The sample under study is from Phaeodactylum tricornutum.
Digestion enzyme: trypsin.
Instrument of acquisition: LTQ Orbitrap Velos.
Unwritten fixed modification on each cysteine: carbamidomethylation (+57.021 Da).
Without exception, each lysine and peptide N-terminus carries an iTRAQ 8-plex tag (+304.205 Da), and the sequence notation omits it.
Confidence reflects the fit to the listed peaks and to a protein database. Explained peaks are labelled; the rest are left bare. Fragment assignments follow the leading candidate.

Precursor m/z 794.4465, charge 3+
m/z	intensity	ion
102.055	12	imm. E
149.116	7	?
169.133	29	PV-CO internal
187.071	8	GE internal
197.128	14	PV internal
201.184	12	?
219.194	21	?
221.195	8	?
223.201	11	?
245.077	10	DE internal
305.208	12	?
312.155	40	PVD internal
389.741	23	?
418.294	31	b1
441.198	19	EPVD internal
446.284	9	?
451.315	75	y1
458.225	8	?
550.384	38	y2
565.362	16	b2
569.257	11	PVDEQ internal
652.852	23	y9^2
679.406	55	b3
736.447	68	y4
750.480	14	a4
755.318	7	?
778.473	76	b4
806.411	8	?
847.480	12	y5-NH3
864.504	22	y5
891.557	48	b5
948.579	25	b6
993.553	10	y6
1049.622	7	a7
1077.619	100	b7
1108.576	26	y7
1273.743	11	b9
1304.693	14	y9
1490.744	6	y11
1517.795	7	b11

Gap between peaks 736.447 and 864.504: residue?
Measured gap 128.057 versus residue mass 128.059: a match to glutamine (Q).

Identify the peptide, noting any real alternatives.
  IFNVIGEPVDEQGEVK [99%]